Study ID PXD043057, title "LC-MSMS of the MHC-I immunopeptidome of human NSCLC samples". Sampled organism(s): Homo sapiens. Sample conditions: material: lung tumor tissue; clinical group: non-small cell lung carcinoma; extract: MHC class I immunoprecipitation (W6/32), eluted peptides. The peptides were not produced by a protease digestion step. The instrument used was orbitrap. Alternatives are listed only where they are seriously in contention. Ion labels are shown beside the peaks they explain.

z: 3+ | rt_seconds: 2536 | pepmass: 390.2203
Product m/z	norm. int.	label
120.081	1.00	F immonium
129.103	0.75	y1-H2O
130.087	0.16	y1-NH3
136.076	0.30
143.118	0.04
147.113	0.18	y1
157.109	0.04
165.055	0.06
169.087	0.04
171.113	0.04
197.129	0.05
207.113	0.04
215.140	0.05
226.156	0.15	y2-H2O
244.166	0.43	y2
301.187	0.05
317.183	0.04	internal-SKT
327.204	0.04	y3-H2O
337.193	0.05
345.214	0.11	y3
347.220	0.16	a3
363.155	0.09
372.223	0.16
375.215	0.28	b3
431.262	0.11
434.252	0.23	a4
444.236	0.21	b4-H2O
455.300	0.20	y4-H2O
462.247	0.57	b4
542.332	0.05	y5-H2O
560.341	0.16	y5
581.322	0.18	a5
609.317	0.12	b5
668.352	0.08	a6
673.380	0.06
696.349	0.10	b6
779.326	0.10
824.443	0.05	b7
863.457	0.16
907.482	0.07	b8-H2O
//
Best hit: RAFSFSKTPK
Confidence: 0.99
Error: -0.8 ppm | Intensity explained: 78% | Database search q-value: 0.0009 | Protein's organism: Homo sapiens | Order not fixed by the main ion series: R1-F3